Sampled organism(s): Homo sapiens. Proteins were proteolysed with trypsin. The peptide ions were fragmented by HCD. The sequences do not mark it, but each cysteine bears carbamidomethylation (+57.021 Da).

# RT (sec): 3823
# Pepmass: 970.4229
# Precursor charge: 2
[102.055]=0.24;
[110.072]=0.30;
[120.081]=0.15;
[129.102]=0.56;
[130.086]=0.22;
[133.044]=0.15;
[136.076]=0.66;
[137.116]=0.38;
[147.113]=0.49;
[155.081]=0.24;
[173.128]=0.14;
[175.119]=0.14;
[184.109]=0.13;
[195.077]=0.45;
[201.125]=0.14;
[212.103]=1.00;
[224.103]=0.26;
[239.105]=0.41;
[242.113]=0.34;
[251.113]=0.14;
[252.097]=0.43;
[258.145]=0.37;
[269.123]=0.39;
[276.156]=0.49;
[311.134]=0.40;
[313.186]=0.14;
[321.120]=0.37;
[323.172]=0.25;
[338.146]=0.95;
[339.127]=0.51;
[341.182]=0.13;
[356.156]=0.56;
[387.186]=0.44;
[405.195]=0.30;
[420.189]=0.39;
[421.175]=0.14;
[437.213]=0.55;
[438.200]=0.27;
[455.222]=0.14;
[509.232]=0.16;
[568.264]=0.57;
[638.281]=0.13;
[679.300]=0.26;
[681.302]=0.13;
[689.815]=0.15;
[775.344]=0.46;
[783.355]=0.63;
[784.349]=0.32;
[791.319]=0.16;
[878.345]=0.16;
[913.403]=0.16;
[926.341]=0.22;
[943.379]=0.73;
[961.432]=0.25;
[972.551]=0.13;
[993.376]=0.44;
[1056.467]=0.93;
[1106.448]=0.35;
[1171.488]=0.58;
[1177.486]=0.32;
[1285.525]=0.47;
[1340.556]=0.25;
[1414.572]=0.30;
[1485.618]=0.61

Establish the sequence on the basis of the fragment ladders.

The precursor ion at m/z 970.4229 carries charge 2+, so its neutral mass is 1938.831 Da.

y ions, from the C-terminus, starting at water plus a proton (19.018):
y1 147.113: +128.095 = K
y2 276.156: +129.043 = E
y3 405.195: +129.039 = E
y4 568.264: +163.069 = Y
y6 783.355: +215.091 = a gap consistent with N + T, or Q + S
y7 943.379: +160.024 = C(+57.02)
y8 1056.467: +113.088 = L/I
y9 1171.488: +115.021 = maybe D
y10 1285.525: +114.037 = N
y11 1414.572: +129.047 = E
y12 1485.618: +71.046 = A
Whole peptide (MH+) minus the last y ion: 454.22 = an open gap

Here is the b series, read from the N-terminus and starting from a proton (1.007):
b2 212.103: +211.096 = a gap consistent with N + P
b3 269.123: +57.020 = G
b4 356.156: +87.033 = S
b5 455.222: +99.066 = V

Partial sequence: <gap 211.096>GSVAEN<gap 115.021>LC<gap 215.091>YEEK. Read L as L or I.

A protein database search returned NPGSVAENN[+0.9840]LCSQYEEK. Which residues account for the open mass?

NP weighs 211.096, for the gap of 211.096.
N[+0.9840] weighs 115.027, for the gap of 115.021.
SQ weighs 215.091, for the gap of 215.091.
Whole peptide: calculated 1938.827 Da, measured 1938.831.

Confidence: 95%
Could also be: NPGSVAEN[+0.9840]NLCSQYEEK [5%]
Interpreted peaks (top candidate): 212.103 b2, 338.146 b4-H2O, 1056.467 y8, 943.379 y7, 136.076 Imm-Y, 783.355 y6, 1485.618 y12, 1171.488 y9, 568.264 y4, 356.156 b4, 129.102 y1-H2O, 437.213 b5-H2O, 339.127 b4-NH3, 276.156 y2, 147.113 y1, 1285.525 y10, 195.077 b2-NH3, 387.186 y3-H2O, 252.097 b3-NH3, 269.123 b3, 258.145 y2-H2O, 242.113 int. PGS, 1414.572 y11, 405.195 y3, 438.200 b5-NH3, 224.103 int. PGS-H2O, 679.300 y5-NH3, 961.432 precursor-H2O++, 155.081 int. PG, 102.055 Imm-E, 926.341 y7-NH3, 130.086 y1-NH3, 913.403 y16++, 509.232 b6-NH3, 133.044 Imm-C(cam), 251.113 b3-H2O, 421.175 int. QYE, 455.222 b5, 341.182 int. PGSV, 638.281 b7-NH3, 184.109 a2